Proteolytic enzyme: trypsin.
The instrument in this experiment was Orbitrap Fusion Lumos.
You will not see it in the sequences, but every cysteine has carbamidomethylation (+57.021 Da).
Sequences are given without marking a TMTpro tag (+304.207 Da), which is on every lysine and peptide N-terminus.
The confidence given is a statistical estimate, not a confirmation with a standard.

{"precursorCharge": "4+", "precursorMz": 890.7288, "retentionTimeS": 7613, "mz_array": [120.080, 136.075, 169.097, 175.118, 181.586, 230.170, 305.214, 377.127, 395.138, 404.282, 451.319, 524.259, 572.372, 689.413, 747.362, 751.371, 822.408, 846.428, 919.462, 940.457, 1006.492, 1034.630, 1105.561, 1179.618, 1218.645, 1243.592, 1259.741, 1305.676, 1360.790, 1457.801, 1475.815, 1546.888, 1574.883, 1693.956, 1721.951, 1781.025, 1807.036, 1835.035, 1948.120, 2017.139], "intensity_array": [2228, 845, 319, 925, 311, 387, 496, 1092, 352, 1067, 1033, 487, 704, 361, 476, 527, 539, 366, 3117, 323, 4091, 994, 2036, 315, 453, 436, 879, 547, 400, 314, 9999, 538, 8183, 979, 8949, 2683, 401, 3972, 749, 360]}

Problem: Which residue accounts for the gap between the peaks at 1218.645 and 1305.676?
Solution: The interval measures 87.031 and matches serine (S), residue mass 87.032.

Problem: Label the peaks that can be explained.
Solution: y1 +R at 175.118, y6 at 751.371, y7 +A at 822.408, y8 +P at 919.462, y9 +S at 1006.492, y10 +V at 1105.561, y11 +L at 1218.645, y12 +S at 1305.676, b6 at 1034.630, b8 +PQ at 1259.741, b9 +T at 1360.790, b10 +D at 1475.815, b11 +V at 1574.883, b12 +F at 1721.951, b13 +L at 1835.035, b14 +I at 1948.120, b10-H2O at 1457.801, a11 at 1546.888, a12 at 1693.956, a13 at 1807.036, internal PA at 169.097, internal CFS-H2O at 377.127, internal CFS at 395.138, F immonium at 120.080, Y immonium at 136.075, whole tag at 305.214

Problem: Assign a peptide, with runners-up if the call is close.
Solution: LRPLSYPQTDVFLICFSLVSPASFENVR
Assignment confidence: 99%

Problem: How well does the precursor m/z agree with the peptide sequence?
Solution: Error in ppm: -0.2 (calculated m/z 890.7290).

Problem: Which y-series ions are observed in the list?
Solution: y1, y6, y7, y8, y9, y10, y11 and y12.